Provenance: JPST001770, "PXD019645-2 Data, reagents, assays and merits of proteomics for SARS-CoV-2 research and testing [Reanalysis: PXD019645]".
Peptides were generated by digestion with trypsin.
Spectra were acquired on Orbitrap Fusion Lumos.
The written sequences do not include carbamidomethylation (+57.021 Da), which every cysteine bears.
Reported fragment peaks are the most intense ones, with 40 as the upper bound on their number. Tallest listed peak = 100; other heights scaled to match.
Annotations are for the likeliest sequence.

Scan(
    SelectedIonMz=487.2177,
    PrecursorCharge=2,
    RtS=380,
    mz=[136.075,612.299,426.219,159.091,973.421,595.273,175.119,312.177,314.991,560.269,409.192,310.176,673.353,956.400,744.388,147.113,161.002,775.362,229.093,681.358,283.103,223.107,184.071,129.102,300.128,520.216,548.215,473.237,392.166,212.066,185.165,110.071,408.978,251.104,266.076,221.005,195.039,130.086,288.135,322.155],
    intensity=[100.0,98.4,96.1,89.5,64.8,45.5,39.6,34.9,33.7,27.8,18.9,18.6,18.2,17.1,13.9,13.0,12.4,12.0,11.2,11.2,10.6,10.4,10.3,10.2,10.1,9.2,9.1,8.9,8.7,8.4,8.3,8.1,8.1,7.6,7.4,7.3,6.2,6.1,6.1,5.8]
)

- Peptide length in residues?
  It has 7 residues.

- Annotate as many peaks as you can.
  110.071 -> imm(H), 136.075 -> imm(Y), 159.091 -> imm(W), 175.119 -> y1, 223.107 -> internal SY-CO, 251.104 -> internal SY, 312.177 -> y2, 409.192 -> y3-NH3, 426.219 -> y3, 520.216 -> a4, 548.215 -> b4, 595.273 -> y4-NH3, 612.299 -> y4, 775.362 -> y5, 973.421 -> prec

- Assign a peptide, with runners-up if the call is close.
  1. (-17.03)-QSYWNHR (confidence 0.99)

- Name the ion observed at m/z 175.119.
  The annotation at m/z 175.119 is y1, which stands for the last residue (R), charge 1+.

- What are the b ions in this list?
  b4.

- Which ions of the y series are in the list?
  y1, y2, y3, y4 and y5.